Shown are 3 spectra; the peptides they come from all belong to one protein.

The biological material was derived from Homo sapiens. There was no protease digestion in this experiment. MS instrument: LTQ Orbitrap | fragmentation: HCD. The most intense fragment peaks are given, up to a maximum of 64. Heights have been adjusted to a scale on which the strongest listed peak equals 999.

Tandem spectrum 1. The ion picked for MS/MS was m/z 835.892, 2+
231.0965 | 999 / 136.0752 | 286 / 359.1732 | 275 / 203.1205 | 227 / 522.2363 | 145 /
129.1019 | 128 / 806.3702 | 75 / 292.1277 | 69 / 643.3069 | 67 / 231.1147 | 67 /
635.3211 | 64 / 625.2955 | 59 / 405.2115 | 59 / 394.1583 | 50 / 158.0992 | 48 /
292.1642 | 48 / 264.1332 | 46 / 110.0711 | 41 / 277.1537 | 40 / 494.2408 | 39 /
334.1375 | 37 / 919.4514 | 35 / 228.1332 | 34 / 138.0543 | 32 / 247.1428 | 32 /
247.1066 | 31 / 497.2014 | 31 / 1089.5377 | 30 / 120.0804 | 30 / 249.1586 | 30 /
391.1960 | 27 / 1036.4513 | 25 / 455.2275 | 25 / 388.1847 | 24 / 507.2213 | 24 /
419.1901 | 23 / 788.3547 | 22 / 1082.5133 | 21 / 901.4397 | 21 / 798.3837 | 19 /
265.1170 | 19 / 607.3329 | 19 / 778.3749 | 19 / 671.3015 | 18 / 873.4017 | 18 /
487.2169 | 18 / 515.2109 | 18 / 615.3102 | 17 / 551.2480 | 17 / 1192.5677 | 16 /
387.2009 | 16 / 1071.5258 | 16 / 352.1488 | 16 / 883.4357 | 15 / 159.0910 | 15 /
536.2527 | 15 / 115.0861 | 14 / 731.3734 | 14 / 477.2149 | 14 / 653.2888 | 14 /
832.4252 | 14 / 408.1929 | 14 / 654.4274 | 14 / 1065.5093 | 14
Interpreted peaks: 231.0965 = y2 | 136.0752 = imm(Y) | 359.1732 = b3 | 203.1205 = a2 | 522.2363 = b4 | 292.1277 = int(QY) | 231.1147 = b2 | 635.3211 = b5 | 405.2115 = int(QYI) | 394.1583 = y3 | 292.1642 = int(YK) | 264.1332 = int(QY-CO) | 277.1537 = int(YI) | 494.2408 = a4 | 334.1375 = int(YTS-H2O) | 228.1332 = int(VQ) | 247.1066 = int(YT-H2O) | 1089.5377 = b8 | 249.1586 = int(YI-CO) | 391.1960 = int(VQY) | 1036.4513 = y8 | 455.2275 = b7-NH3^2+ | 798.3837 = b6 | 265.1170 = int(YT) | 873.4017 = y7 | 515.2109 = int(YTSY) | 1071.5258 = b8-H2O | 352.1488 = int(YTS)
Peptide: MVQYIYKYTSYPD 0.99

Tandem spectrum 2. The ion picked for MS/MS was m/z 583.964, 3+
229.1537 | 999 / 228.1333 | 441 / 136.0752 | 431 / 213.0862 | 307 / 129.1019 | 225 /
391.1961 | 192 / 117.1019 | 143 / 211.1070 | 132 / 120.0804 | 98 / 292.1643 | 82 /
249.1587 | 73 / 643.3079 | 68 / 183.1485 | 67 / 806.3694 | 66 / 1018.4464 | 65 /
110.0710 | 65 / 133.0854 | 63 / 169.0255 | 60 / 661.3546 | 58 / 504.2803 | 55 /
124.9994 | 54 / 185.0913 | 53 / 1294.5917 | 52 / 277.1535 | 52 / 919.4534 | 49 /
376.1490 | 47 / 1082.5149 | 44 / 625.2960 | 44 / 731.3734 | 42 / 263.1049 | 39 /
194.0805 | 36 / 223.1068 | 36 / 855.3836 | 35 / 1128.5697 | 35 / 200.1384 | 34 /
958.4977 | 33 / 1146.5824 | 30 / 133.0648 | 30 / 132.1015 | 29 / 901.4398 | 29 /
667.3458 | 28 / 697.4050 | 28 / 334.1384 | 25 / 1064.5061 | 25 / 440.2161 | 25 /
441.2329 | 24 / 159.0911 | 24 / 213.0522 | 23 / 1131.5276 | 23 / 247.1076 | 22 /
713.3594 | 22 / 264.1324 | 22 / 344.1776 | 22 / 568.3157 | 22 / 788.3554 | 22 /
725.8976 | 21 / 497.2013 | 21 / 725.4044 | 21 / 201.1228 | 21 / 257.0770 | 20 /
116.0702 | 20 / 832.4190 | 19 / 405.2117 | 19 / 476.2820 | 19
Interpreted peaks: 229.1537 = y2 | 228.1333 = b2 | 136.0752 = imm(Y) | 213.0862 = int(PD) | 391.1961 = b3 | 211.1070 = b2-NH3 | 292.1643 = int(YK) | 249.1587 = int(YI-CO) | 504.2803 = b4 | 185.0913 = int(PD-CO) | 277.1535 = int(YI) | 376.1490 = int(YPD) | 1128.5697 = b9-H2O | 200.1384 = a2 | 958.4977 = b7 | 1146.5824 = b9 | 132.1015 = y1 | 667.3458 = b5 | 440.2161 = int(YIY) | 441.2329 = y4 | 344.1776 = y3 | 405.2117 = int(QYI) | 476.2820 = a4
Peptide: VQYIYKYTSYPDPI 0.99

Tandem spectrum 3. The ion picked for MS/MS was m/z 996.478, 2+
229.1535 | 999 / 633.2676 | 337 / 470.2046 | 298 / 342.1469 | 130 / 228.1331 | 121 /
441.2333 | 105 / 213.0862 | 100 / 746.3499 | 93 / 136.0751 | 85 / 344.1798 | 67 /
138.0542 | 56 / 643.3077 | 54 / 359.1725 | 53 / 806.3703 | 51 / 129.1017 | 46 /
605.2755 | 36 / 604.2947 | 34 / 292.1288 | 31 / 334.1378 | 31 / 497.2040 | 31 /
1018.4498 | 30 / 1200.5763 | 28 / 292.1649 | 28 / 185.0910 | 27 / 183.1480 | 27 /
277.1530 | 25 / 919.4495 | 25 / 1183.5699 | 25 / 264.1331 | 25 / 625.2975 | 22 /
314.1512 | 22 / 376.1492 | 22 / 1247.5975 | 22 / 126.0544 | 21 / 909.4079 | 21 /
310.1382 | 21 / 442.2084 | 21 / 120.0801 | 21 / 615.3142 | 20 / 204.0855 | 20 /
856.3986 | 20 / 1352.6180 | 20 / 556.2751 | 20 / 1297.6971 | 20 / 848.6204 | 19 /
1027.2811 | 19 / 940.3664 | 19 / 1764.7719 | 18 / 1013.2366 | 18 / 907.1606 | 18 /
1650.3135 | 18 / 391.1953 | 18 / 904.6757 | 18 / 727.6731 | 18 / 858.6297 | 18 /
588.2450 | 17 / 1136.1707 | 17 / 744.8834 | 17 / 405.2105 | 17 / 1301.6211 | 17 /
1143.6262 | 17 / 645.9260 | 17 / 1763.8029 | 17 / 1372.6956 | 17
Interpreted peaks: 229.1535 = y2 | 633.2676 = b5 | 470.2046 = b4 | 342.1469 = b3 | 228.1331 = int(VQ) | 441.2333 = y4 | 213.0862 = int(PD) | 746.3499 = b6 | 136.0751 = imm(Y) | 344.1798 = y3 | 359.1725 = int(MVQ) | 605.2755 = a5 | 604.2947 = y5 | 292.1288 = int(QY) | 1200.5763 = b9 | 292.1649 = int(YK) | 185.0910 = int(PD-CO) | 277.1530 = int(YI) | 264.1331 = int(QY-CO) | 314.1512 = a3 | 376.1492 = int(YPD) | 909.4079 = b7 | 310.1382 = int(PDP) | 442.2084 = a4 | 556.2751 = int(YKYT) | 391.1953 = int(VQY) | 405.2105 = int(QYI) | 1301.6211 = b10 | 1763.8029 = b14
Peptide: [Gln->pyro-Glu]-QMVQYIYKYTSYPDPI 0.99

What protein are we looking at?
Tumor necrosis factor ligand superfamily member 10 (TNFSF10, P50591).

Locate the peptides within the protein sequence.
QMVQYIYKYTSYPDPI (205-220), MVQYIYKYTSYPD (206-218), VQYIYKYTSYPDPI (207-220).

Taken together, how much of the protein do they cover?
16 of the 281 residues, or 6%.